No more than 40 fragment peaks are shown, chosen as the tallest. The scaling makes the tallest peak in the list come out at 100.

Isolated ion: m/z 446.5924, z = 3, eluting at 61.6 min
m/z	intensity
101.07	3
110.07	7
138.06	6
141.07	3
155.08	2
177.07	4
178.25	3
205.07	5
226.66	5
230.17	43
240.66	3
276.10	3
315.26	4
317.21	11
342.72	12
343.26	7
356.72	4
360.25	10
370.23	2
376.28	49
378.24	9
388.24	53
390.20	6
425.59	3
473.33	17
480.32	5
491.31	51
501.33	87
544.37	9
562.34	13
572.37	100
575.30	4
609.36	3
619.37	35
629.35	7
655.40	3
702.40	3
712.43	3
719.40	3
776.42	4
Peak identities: 177.07 internal-M(ox)G-CO, 205.07 internal-M(ox)G, 230.17 tag ion, 276.10 internal-AM(ox)G, 317.21 b1, 360.25 a2, 370.23 b2-H2O, 376.28 y1, 388.24 b2, 473.33 a3, 491.31 y2, 501.33 b3, 544.37 a4, 562.34 y3, 572.37 b4, 619.37 y4, 655.40 b5-CH4SO, 702.40 y5-CH4SO, 712.43 b6-CH4SO, 719.40 b5, 776.42 b6
Matches:
- (tmt)-SALAM(ox)GADK(tmt) (99%)
Modified residues: a TMT 6/10/11-plex tag on the N-terminus, oxidation on M5 and a TMT 6/10/11-plex tag on K9
Formula: C51[13C]8H102N12[15N]2O18S
Calculated mass: 1336.7426 Da
Mass error: +9.5 ppm
Intensity explained: 84%
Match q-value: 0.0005
Source protein: Electron transfer flavoprotein subunit beta (Dhaf_2862, B8FXG6)
Organism: Desulfitobacterium hafniense
Observed mass: 1336.755 Da
Order not fixed by the main ion series: none

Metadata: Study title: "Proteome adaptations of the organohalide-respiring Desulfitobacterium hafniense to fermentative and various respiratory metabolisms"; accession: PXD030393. The specimen is from Desulfitobacterium hafniense DCB-2. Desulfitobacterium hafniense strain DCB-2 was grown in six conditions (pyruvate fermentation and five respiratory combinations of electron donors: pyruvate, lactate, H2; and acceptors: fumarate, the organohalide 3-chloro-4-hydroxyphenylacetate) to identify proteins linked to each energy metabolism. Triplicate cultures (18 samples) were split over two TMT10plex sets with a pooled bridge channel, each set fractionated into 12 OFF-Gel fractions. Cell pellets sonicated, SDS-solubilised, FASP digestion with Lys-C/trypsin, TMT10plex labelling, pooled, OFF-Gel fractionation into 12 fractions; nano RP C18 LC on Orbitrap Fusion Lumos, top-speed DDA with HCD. Experimental condition: strain: DCB-2; material: cells; extract: OFF-Gel peptide fraction; fraction: 05. Proteolysis: trypsin. These are HCD spectra acquired on Orbitrap Fusion Lumos.